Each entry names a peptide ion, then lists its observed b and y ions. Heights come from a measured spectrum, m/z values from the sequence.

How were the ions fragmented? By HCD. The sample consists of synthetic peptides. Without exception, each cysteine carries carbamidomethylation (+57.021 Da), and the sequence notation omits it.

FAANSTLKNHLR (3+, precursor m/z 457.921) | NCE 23
175.119, 1 <y1>
219.113, 17 <b2>
270.156, 1 <y4(2+)>
288.203, 1 <y2>
290.150, 2 <b3>
334.204, 1 <y5(2+)>
425.262, 1 <y3>
441.269, 1 <y7(2+)>
484.785, 4 <y8(2+)>
539.305, 2 <y4>
541.807, 13 <y9(2+)>
577.325, 100 <y10(2+)>
612.844, 50 <y11(2+)>
667.400, 1 <y5>
780.484, 1 <y6>

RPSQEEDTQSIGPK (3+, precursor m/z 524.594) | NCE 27
147.113, 4 <y1>
235.130, 5 <b4(2+)>
244.166, 14 <y2>
251.155, 1 <y5(2+)>
254.161, 80 <b2>
299.651, 14 <b5(2+)>
301.187, 63 <y3>
315.184, 5 <y6(2+)>
341.193, 15 <b3>
364.172, 25 <b6(2+)>
365.708, 21 <y7(2+)>
414.271, 19 <y4>
421.686, 19 <b7(2+)>
423.222, 6 <y8(2+)>
469.252, 71 <b4>
472.209, 44 <b8(2+)>
487.743, 1 <y9(2+)>
501.303, 89 <y5>
536.239, 6 <b9(2+)>
552.264, 1 <y10(2+)>
579.755, 8 <b10(2+)>
598.294, 100 <b5>
629.362, 70 <y6>
636.297, 1 <b11(2+)>
664.807, 1 <b12(2+)>
727.337, 39 <b6>
730.409, 57 <y7>
842.364, 43 <b7>
845.436, 87 <y8>
943.412, 9 <b8>
974.479, 19 <y9>
1071.470, 1 <b9>
1103.521, 6 <y10>
1158.502, 3 <b10>

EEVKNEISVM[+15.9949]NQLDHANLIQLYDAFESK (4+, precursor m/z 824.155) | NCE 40
147.113, 43 <y1>
234.145, 100 <y2>
259.092, 77 <b2>
358.161, 17 <b3>
363.187, 43 <y3>
430.195, 6 <y7(2+)>
510.256, 65 <y4>
581.293, 72 <y5>
600.299, 21 <b5>
696.320, 68 <y6>
729.341, 34 <b6>
842.425, 22 <b7>
859.383, 81 <y7>
929.457, 27 <b8>
972.467, 45 <y8>
984.460, 19 <b17(2+)>
1028.526, 12 <b9>
1100.526, 22 <y9>
1175.561, 12 <b10>

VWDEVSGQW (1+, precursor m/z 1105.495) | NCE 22
286.155, 6 <b2>
333.156, 5 <y2>
390.177, 2 <y3>
401.182, 6 <b3>
477.209, 19 <y4>
530.225, 40 <b4>
576.278, 17 <y5>
629.293, 57 <b5>
705.320, 7 <y6>
716.325, 24 <b6>
773.346, 15 <b7>
820.347, 12 <y7>
901.405, 100 <b8>
1006.427, 3 <y8>

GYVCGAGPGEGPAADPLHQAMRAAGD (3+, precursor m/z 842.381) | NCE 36
191.066, 3 <y2>
221.092, 41 <b2>
320.160, 11 <b3>
478.722, 15 <y9(2+)>
489.242, 10 <y5>
583.790, 13 <y11(2+)>
620.282, 11 <y6>
676.822, 3 <y13(2+)>
691.319, 24 <y7>
760.867, 7 <y15(2+)>
789.378, 13 <y16(2+)>
819.378, 29 <y8>
882.410, 5 <y18(2+)>
930.937, 7 <y19(2+)>
956.437, 29 <y9>
959.447, 7 <y20(2+)>
1023.477, 2 <y22(2+)>
1069.521, 6 <y10>
1166.573, 100 <y11>
1281.600, 10 <y12>
1352.638, 9 <y13>
1423.675, 2 <y14>
1520.727, 6 <y15>
1577.749, 7 <y16>

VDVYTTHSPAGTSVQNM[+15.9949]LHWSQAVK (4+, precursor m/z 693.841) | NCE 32
147.113, 35 <y1>
159.113, 22 <y3(2+)>
215.103, 100 <b2>
246.181, 21 <y2>
314.171, 34 <b3>
532.309, 29 <y5>
615.293, 7 <b12(2+)>
615.308, 7 <y10(2+)>
718.388, 49 <y6>
766.043, 9 <y21(3+)>
772.388, 11 <y13(2+)>
816.389, 10 <b7>
820.397, 31 <y22(3+)>
851.422, 24 <y15(2+)>
853.420, 13 <y23(3+)>
855.447, 38 <y7>
891.762, 11 <y24(3+)>
935.467, 64 <y17(2+)>
959.454, 11 <b18(2+)>
968.531, 11 <y8>
978.983, 28 <y18(2+)>
1115.567, 12 <y9>
1229.580, 13 <b12>
1229.609, 13 <y10>

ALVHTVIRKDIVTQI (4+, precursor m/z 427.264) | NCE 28
132.102, 17 <y1>
185.128, 14 <b2>
416.259, 2 <b11(3+)>
421.256, 5 <b4>
429.266, 2 <y11(3+)>
482.965, 3 <b13(3+)>
522.303, 2 <b5>
525.651, 5 <b14(3+)>
567.343, 6 <b10(2+)>
623.885, 5 <b11(2+)>
643.396, 100 <y11(2+)>
673.419, 6 <b12(2+)>

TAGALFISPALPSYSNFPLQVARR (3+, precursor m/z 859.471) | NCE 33
173.092, 11 <b2>
175.119, 9 <y1>
230.114, 29 <b3>
301.151, 29 <b4>
402.257, 1 <y3>
414.235, 14 <b5>
561.303, 10 <b6>
674.387, 2 <b7>
767.910, 22 <y13(2+)>
824.452, 7 <y14(2+)>
839.521, 2 <y7>
859.970, 10 <y15(2+)>
908.497, 67 <y16(2+)>
952.013, 100 <y17(2+)>
1008.555, 72 <y18(2+)>
1082.089, 57 <y19(2+)>
1138.631, 23 <y20(2+)>
1139.646, 15 <b12>
1174.150, 2 <y21(2+)>
1202.660, 6 <y22(2+)>
1534.812, 4 <y13>

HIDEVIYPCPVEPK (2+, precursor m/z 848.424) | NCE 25
147.113, 3 <y1>
244.166, 66 <y2>
251.150, 78 <b2>
366.177, 14 <b3>
373.208, 10 <y3>
495.220, 22 <b4>
569.329, 22 <y5>
594.288, 57 <b5>
707.372, 66 <b6>
729.360, 2 <y6>
826.413, 87 <y7>
870.436, 65 <b7>
989.476, 63 <y8>
1102.560, 54 <y9>
1127.519, 15 <b9>
1201.629, 18 <y10>
1224.572, 2 <b10>
1323.640, 11 <b11>
1330.671, 13 <y11>
1445.698, 100 <y12>
1452.683, 41 <b12>
1558.782, 14 <y13>

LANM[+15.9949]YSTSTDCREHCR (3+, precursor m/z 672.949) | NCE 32
175.119, 14 <y1>
185.128, 5 <b2>
299.171, 10 <b3>
446.207, 8 <b4>
459.195, 46 <y6(2+)>
567.232, 6 <y8(2+)>
610.748, 17 <y9(2+)>
661.272, 23 <y10(2+)>
696.302, 8 <b6>
704.788, 76 <y11(2+)>
786.320, 100 <y12(2+)>
859.838, 17 <y13(2+)>
916.859, 17 <y14(2+)>
917.383, 26 <y6>
952.378, 19 <y15(2+)>

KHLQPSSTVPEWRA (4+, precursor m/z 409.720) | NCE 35
127.087, 1 <b3(3+)>
190.126, 1 <b3(2+)>
246.156, 4 <y2>
254.156, 2 <b4(2+)>
266.161, 7 <b2>
281.143, 1 <y4(2+)>
302.682, 5 <b5(2+)>
329.669, 100 <y5(2+)>
346.198, 14 <b6(2+)>
379.203, 5 <y6(2+)>
379.245, 6 <b3>
389.714, 5 <b7(2+)>
432.235, 73 <y3>
440.238, 8 <b8(2+)>
473.243, 1 <y8(2+)>
489.772, 1 <b9(2+)>
503.260, 4 <y13(3+)>
507.304, 13 <b4>
561.278, 47 <y4>
604.357, 1 <b5>
658.331, 76 <y5>
691.389, 4 <b6>
757.399, 1 <y6>
778.421, 4 <b7>
858.447, 1 <y7>
879.468, 5 <b8>

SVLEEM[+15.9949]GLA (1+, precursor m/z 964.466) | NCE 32
187.108, 31 <b2>
300.192, 29 <b3>
407.196, 45 <y4>
429.234, 23 <b4>
536.238, 21 <y5>
558.277, 31 <b5>
778.365, 8 <y7>
877.434, 100 <y8>

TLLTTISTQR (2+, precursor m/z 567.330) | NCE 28
175.119, 5 <y1>
215.139, 100 <b2>
303.178, 3 <y2>
328.223, 18 <b3>
353.198, 2 <y6(2+)>
403.722, 2 <y7(2+)>
404.225, 22 <y3>
429.271, 7 <b4>
460.264, 4 <y8(2+)>
491.257, 34 <y4>
530.318, 3 <b5>
604.341, 29 <y5>
705.389, 50 <y6>
806.437, 95 <y7>
919.521, 80 <y8>